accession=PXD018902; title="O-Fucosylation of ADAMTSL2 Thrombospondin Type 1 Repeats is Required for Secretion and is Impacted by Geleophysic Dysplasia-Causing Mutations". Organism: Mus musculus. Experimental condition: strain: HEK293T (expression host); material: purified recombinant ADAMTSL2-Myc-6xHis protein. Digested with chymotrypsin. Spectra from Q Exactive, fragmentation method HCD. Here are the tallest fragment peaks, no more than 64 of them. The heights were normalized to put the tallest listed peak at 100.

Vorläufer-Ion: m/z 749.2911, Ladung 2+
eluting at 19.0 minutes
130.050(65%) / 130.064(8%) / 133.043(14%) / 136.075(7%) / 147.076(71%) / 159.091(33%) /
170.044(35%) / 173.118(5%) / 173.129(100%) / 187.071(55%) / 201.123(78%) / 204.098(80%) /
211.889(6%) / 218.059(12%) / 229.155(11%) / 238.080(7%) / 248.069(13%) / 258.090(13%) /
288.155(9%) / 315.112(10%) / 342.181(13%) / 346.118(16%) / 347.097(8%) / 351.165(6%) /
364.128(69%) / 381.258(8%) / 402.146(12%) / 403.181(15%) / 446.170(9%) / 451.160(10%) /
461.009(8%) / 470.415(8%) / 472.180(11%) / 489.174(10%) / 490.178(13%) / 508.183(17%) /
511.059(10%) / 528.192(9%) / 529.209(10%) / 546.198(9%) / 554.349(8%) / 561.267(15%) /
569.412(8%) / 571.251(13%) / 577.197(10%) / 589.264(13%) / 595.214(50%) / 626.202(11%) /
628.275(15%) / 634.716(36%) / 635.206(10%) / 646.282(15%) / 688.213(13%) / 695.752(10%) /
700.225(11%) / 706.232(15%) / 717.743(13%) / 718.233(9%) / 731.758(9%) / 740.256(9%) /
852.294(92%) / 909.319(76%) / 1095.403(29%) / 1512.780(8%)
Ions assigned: 173.129: a2+, 852.294: y8+, 204.098: y2+, 201.123: b2+, 909.319: y9+, 147.076: y1+, 364.128: y3+, 130.050: y1-NH3+, 187.071: y2-NH3+, 595.214: y6+, 159.091: Imm-W, 1095.403: y10+, 508.183: y5+, 346.118: y3-H2O+, 646.282: b6+, 628.275: b6-H2O+, 561.267: a5+, 403.181: b4+, 133.043: Imm-C(cam), 589.264: b5+, 248.069: int. C(cam)S, 571.251: b5-H2O+, 258.090: int. PC(cam), 402.146: int. GPC(cam)S, 218.059: int. C(cam)G, 315.112: int. GPC(cam), 451.160: y4+, 489.174: int. PC(cam)SGS, 577.197: y6-H2O+, 446.170: int. SDWG, 288.155: b3+
Best hit: TVSDWGPC(cam)SGSC(cam)GQ
Probability correct: 99%
Modifications: carbamidomethylation on C8 and carbamidomethylation on C12
Calculated monoisotopic mass: 1496.5660 Da
Error: +1.1 ppm
Matched intensity: 74%
Bonds covered: 11 of 13
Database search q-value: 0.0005
Protein: ADAMTS-like protein 2 (Adamtsl2, Q7TSK7)
Location: 748-761
Order not fixed by the main ion series: T1-V2, P7-C8